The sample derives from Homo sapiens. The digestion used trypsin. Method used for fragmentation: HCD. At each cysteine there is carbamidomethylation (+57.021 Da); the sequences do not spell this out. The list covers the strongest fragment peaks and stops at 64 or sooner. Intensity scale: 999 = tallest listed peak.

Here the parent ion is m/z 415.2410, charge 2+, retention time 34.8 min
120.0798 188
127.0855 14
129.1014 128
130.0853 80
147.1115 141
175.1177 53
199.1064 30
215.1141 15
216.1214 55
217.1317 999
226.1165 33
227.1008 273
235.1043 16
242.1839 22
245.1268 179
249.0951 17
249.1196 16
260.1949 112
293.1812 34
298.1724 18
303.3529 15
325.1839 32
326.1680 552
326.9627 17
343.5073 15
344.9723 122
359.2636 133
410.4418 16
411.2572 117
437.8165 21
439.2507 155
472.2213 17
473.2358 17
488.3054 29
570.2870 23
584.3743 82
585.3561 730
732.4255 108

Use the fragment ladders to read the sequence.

Precursor m/z 415.2410, charge 2+, neutral mass 828.467 Da.

Reading from the C-terminal end, the y series starts at water plus a proton (19.018):
y1 147.1115: +128.0937 = K
y2 260.1949: +113.0834 = L/I
y3 359.2636: +99.0687 = V
y4 488.3054: +129.0418 = a gap consistent with E
y5 585.3561: +97.0507 = P
y6 732.4255: +147.0694 = F
Last y ion to whole peptide (MH+): 97.05 = P

b series, reading in from the N-terminus, initial value a proton (1.007):
b2 245.1268: +244.1195 = a gap consistent with F + P, or L/I + M
b? 570.2870: +325.1602 = an open gap
Spacing between the final b ion and MH+ minus water: 241.18 = a gap consistent with K + L/I

That gives PFP[129.0418 Da]VLK; these steps do not settle the rest. L stands for leucine or isoleucine, which have the same mass.

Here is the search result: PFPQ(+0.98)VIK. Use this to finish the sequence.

129.0418 = Q(+0.98) (calculated 129.043)
Calculated mass 828.475 Da; observed 828.467 Da.

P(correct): 99%
Assigned peaks:
m/z 120.0798: immonium F
m/z 129.1014: y(1)-H2O
m/z 130.0853: y(1)-NH3
m/z 147.1115: y(1)
m/z 199.1064: int PQ(+0.98)-CO
m/z 217.1317: a(2)
m/z 227.1008: int PQ(+0.98)
m/z 242.1839: y(2)-H2O
m/z 245.1268: b(2)
m/z 260.1949: y(2)
m/z 293.1812: y(5)²⁺
m/z 326.1680: int PQ(+0.98)V
m/z 359.2636: y(3)
m/z 439.2507: int PQ(+0.98)VI
m/z 473.2358: int FPQ(+0.98)V
m/z 488.3054: y(4)
m/z 570.2870: b(5)
m/z 585.3561: y(5)
m/z 732.4255: y(6)